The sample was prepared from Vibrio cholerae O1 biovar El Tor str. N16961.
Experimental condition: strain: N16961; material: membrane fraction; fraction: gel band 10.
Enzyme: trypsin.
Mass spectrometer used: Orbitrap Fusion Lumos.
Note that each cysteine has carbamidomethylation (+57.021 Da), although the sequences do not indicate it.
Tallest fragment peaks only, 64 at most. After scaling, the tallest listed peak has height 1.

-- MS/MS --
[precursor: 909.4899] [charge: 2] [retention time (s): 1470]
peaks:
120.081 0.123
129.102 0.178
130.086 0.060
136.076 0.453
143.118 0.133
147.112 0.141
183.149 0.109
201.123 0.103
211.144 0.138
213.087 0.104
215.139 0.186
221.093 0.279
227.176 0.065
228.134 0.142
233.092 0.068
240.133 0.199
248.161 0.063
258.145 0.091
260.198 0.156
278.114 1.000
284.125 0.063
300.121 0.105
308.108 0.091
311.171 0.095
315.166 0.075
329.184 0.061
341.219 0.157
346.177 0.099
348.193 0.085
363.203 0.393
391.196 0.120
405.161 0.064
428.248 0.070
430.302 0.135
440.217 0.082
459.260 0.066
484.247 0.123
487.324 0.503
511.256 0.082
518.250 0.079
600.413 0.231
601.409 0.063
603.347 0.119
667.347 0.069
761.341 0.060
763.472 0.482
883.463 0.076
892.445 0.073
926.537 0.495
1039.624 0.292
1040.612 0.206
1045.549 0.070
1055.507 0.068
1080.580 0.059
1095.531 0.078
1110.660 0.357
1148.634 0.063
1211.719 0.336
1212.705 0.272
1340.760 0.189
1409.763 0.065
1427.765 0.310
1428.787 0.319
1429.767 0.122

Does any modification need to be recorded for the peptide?
No, nothing to report.

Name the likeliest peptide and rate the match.
YGGLSETALYYIGGIIK - 99%

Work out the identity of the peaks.
147.112 [y1], 260.198 [y2], 430.302 [y4], 487.324 [y5], 600.413 [y6], 763.472 [y7], 926.537 [y8], 1039.624 [y9], 1110.660 [y10], 1211.719 [y11], 1340.760 [y12], 1427.765 [y13], 221.093 [b2], 278.114 [b3], 391.196 [b4], 892.445 [b9], 1055.507 [b10], 129.102 [y1-H2O], 130.086 [y1-NH3], 1409.763 [y13-H2O], 761.341 [b8-H2O], 363.203 [a4], 201.123 [int LS], 227.176 [int II], 228.134 [int GGL], 240.133 [int GLS-H2O], 258.145 [int GLS], 315.166 [int GGLS], 341.219 [int IGGI], 348.193 [int ALY], 440.217 [int LYY], 511.256 [int ALYY], 136.076 [imm Y]